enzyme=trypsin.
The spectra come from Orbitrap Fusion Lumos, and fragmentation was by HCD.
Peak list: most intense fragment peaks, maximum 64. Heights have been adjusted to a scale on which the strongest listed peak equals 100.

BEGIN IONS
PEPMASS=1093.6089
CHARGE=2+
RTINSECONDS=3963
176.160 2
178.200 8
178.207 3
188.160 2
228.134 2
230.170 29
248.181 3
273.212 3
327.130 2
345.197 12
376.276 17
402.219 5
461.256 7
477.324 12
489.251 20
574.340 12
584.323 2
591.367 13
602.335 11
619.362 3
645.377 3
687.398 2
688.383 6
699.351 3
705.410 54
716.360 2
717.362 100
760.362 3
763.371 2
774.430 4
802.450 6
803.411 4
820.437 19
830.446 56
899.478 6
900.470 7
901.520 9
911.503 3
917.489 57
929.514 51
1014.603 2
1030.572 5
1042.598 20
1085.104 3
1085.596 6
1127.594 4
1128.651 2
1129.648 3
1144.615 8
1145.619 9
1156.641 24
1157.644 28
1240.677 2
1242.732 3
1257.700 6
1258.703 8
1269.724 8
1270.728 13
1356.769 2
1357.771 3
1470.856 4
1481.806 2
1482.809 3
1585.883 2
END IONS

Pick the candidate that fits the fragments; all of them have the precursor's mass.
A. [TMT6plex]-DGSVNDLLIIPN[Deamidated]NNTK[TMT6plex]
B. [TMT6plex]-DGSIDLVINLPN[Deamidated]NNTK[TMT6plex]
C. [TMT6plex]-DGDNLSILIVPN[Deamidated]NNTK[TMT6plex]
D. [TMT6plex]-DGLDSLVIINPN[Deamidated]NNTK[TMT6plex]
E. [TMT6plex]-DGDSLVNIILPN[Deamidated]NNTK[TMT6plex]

B.

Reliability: 0.99
Interpreted peaks: 228.13 [internal-IN], 230.17 [tag ion], 327.13 [internal-PN[Deamidated]N], 345.20 [b1], 376.28 [y1], 402.22 [b2], 461.26 [a3], 477.32 [y2], 489.25 [b3], 574.34 [y3-NH3], 584.32 [b4-H2O], 591.37 [y3], 602.34 [b4], 687.40 [y4-H2O], 688.38 [y4-NH3], 699.35 [b5-H2O], 705.41 [y4], 717.36 [b5], 802.45 [a6], 803.41 [y5-NH3], 820.44 [y5], 830.45 [b6], 899.48 [y6-H2O], 900.47 [y6-NH3], 901.52 [a7], 911.50 [b7-H2O], 917.49 [y6], 929.51 [b7], 1014.60 [a8], 1030.57 [y7], 1042.60 [b8], 1085.10 [precursor-NH3++], 1085.60 [precursor-NH3++ iso1], 1127.59 [y8-NH3], 1128.65 [a9], 1144.62 [y8], 1145.62 [y8 iso1], 1156.64 [b9], 1157.64 [b9 iso1], 1240.68 [y9-NH3], 1257.70 [y9], 1258.70 [y9 iso1], 1269.72 [b10], 1356.77 [y10], 1357.77 [y10 iso1], 1481.81 [b12]